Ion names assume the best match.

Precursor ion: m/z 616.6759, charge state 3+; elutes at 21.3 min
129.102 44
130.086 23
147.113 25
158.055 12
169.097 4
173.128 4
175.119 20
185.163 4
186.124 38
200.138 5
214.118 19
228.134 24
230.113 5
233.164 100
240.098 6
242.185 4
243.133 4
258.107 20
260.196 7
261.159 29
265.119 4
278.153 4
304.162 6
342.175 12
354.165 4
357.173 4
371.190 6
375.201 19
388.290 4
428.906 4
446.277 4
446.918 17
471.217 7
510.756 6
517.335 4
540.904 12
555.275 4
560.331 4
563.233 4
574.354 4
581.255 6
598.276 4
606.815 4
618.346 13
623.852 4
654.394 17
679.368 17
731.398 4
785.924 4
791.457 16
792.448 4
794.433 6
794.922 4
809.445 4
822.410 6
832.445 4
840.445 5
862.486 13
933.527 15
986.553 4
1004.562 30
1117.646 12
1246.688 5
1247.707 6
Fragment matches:
129.102	y1-H2O+
130.086	y1-NH3+
147.113	y1+
186.124	int NV-CO
200.138	int LN-CO
214.118	int NV
228.134	int LN
230.113	int QE-CO
233.164	a2+
240.098	int QE-H2O
242.185	y2-H2O+
243.133	int EL
258.107	int QE
260.196	y2+
261.159	b2+
342.175	int NVQ
371.190	int QEL
375.201	b3+
388.290	y3+
471.217	int NVQE
517.335	y4+
623.852	y11++
654.394	y5+
679.368	y12-NH3++
791.457	y6+
794.433	y14++
794.922	b14++
862.486	y7+
933.527	y8+
986.553	y9-H2O+
1004.562	y9+
1117.646	y10+
1246.688	y11+
Peptide candidates:
#1 FLNVQELAAAHHEKLK	99%
Modifications: none; Monoisotopic mass: 1847.0054 Da; Error: +0.3 ppm; Taxon: Homo sapiens; Neutral mass: 1847.006 Da; Order taken from the database: F1-L2, V4-Q5

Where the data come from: Sample from Homo sapiens. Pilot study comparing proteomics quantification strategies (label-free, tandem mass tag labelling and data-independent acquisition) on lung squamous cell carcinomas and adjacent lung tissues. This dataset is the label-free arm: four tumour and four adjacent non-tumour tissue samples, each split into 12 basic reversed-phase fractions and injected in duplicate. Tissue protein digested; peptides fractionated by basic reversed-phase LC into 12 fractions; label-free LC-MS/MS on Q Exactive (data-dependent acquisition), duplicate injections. Sample details: material: lung tissue; clinical group: adjacent non-tumor lung; method: label-free LC-MS/MS, Q Exactive, basic reversed-phase fractionation; fraction: bRPLC fraction 12. Proteins were proteolysed with trypsin. Acquired with HCD fragmentation.